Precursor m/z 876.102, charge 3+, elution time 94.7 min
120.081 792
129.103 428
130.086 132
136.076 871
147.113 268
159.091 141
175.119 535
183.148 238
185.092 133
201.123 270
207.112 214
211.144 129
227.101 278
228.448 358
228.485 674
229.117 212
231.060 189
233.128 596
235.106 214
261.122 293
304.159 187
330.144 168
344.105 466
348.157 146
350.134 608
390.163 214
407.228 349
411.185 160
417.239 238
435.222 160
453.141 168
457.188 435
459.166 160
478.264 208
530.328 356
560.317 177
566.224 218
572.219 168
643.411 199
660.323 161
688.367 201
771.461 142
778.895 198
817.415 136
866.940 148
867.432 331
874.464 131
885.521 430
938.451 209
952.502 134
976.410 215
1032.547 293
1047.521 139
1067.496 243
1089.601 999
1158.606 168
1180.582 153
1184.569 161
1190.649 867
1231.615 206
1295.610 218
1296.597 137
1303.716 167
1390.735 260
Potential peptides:
1) YADICPEPSPYSITGFNQILLER, confident, 99%
Mods: none; Formula: C119H180N28O37S; Calculated monoisotopic mass: 2625.2785 Da; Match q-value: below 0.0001; Source protein: Unconventional myosin-XIX (MYO19, Q96H55); Residues: 933-955; Protein's organism: Homo sapiens
Fragment assignments:
  175.12 y1
  304.16 y2
  417.24 y3
  530.33 y4
  643.41 y5
  771.46 y6
  885.52 y7
  1089.60 y9
  1190.65 y10
  1303.72 y11
  235.11 b2
  350.13 b3
  566.22 b5
  976.41 b9
  207.11 a2
  330.14 internal SPY-H2O
  348.16 internal SPY
  411.19 internal PEPS
  120.08 immonium F
  136.08 immonium Y

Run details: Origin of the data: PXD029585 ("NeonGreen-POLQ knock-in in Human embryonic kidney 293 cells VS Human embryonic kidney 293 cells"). Sample species: Homo sapiens. Sample conditions: strain: HEK-293T; material: nuclear extract; extract: mNeonGreen-Trap immunoprecipitation. Digestion of the proteins employed trypsin. Mass spectrometer Orbitrap Exploris 480, fragmentation HCD.